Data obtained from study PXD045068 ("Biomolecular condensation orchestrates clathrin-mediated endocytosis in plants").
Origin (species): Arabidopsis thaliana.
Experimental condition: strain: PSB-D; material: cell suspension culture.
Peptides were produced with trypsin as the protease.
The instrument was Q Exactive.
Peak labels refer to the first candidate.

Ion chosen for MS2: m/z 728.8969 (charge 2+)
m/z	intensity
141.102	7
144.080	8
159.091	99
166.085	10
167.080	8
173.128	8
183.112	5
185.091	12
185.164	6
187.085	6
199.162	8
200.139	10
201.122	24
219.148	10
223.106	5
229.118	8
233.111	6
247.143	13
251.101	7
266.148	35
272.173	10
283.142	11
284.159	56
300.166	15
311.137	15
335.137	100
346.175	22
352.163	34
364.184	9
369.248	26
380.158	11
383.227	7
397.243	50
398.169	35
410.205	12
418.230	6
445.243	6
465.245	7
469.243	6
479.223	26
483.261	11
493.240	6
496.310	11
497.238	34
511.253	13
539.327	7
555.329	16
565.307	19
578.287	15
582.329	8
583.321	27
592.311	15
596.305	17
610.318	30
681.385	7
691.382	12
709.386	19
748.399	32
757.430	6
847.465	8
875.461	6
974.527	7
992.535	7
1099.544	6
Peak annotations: y1 +F (166.085), y2 +W (352.163), y3 +I (465.245), y6 +PSV (748.399), y7 +V (847.465), b2 +LS (201.122), b3 +Y (364.184), b4 +F (511.253), b5 +V (610.318), b6 +V (709.386), b9 +PSV (992.535), b2-H2O (183.112), b3-H2O (346.175), b4-H2O (493.240), b5-H2O (592.311), b6-H2O (691.382), b8-H2O (875.461), b9-H2O (974.527), a2 (173.128), int. VPS-H2O (266.148), int. VPS (284.159), int. SYF-H2O (380.158), int. VVPS (383.227), int. PSVI (397.243), int. SYF (398.169), int. YFV (410.205), int. SYFV (497.238), int. PSVIW (583.321), Imm-W (159.091)
Candidate: LSYFVVPSVIWF
Conf.: 99%
Modifications: none; Molecular formula: C76H105N13O16; Error: -0.7 ppm; Explained intensity: 58%; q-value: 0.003; Observed mass: 1455.779 Da; Specificity: one end was not made by the enzyme; Order not shown by the fragments: L1-S2, P7-V9